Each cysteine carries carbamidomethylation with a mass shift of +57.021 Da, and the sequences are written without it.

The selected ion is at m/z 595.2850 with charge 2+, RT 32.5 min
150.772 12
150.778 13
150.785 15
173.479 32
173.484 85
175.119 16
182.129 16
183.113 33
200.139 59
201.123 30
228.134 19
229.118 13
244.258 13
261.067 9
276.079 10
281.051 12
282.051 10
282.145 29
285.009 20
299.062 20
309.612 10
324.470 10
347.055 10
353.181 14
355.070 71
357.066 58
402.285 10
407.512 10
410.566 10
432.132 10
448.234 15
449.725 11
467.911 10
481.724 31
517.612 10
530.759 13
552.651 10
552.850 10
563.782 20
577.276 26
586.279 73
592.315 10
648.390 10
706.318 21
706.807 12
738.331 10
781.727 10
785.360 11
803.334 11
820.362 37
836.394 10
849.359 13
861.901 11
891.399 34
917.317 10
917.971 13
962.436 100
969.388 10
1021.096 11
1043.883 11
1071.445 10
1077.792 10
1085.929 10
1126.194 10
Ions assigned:
175.12 → y1+ +R
448.23 → y3+ +IC
577.28 → y4+ +E
706.32 → y5+ +E
820.36 → y6+ +N
891.40 → y7+ +A
962.44 → y8+ +A
481.72 → y8++
228.13 → b2+ +QV
803.33 → y6-NH3+
282.15 → b3-NH3+
353.18 → b4-NH3+
200.14 → a2+
586.28 → precursor-H2O++
Proposed peptides:
1. QVAANEEICR	firm
Formula: C47H80N16O18S
Mass error: -0.2 ppm
Matched intensity: 37%
Bonds covered: 7 of 9
Organism: Chlamydomonas reinhardtii
Order not shown by the fragments: Q1-V2, I8-C9

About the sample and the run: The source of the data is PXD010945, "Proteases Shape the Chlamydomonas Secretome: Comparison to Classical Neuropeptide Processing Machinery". Taxon: Chlamydomonas reinhardtii. Recorded for this sample: material: soluble secretome of mating gametes; extract: SDS-PAGE gel slice, tryptic digest. Peptides were produced with trypsin as the protease. Spectra were acquired by HCD fragmentation; the instrument was Orbitrap Fusion.